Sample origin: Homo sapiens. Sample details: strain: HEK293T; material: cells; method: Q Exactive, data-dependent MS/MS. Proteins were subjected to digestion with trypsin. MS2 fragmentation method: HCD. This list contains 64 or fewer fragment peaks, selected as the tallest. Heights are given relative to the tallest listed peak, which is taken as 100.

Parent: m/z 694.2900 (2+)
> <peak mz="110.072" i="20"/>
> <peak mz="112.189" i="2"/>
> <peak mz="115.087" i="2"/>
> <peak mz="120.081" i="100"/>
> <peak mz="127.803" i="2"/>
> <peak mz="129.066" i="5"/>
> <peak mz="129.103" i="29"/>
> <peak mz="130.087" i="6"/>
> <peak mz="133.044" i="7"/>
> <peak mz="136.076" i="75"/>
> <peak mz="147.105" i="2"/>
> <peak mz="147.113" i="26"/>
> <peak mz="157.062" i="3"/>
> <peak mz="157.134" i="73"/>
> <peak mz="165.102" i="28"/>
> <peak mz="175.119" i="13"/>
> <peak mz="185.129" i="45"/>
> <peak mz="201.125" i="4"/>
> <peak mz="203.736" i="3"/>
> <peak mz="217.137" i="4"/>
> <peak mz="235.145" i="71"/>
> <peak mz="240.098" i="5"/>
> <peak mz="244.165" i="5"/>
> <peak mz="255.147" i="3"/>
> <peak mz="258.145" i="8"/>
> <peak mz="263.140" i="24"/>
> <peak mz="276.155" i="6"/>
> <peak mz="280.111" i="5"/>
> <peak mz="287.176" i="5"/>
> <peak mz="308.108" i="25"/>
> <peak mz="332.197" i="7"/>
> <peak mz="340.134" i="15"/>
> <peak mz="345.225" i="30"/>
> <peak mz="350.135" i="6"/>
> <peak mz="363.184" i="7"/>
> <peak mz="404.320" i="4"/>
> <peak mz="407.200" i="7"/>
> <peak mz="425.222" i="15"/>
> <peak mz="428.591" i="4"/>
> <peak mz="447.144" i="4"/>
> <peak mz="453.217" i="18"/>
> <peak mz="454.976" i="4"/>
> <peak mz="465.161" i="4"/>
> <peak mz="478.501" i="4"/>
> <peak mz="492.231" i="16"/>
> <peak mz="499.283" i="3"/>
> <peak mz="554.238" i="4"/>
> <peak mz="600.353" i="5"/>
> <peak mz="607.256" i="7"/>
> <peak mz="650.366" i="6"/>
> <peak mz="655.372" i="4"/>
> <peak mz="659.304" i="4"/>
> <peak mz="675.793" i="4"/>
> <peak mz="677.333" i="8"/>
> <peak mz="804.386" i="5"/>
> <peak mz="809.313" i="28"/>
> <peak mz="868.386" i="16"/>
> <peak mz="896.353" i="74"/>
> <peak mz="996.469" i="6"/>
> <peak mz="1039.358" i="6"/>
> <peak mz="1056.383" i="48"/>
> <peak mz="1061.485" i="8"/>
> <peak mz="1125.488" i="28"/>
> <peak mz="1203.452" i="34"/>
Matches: {"ALFC[Carbamidomethyl]SSDDESEK": "99%"}
Modified residues: carbamidomethylation on C4
Calculated monoisotopic mass: 1386.5609 Da
Error: +3.3 ppm
Organism: Homo sapiens
Order not shown by the fragments: A1-L2, S6-D7
Marked peaks:
m/z 147.113: y1
m/z 276.155: y2
m/z 363.184: y3
m/z 607.256: y5
m/z 809.313: y7
m/z 1056.383: y9
m/z 1203.452: y10
m/z 185.129: b2
m/z 332.197: b3
m/z 492.231: b4
m/z 896.353: b8
m/z 129.103: y1-H2O
m/z 130.087: y1-NH3
m/z 258.145: y2-H2O
m/z 1039.358: y9-NH3
m/z 157.134: a2
m/z 280.111: int. FC[Carbamidomethyl]-CO
m/z 308.108: int. FC[Carbamidomethyl]
m/z 120.081: imm. F
m/z 133.044: imm. C(cam)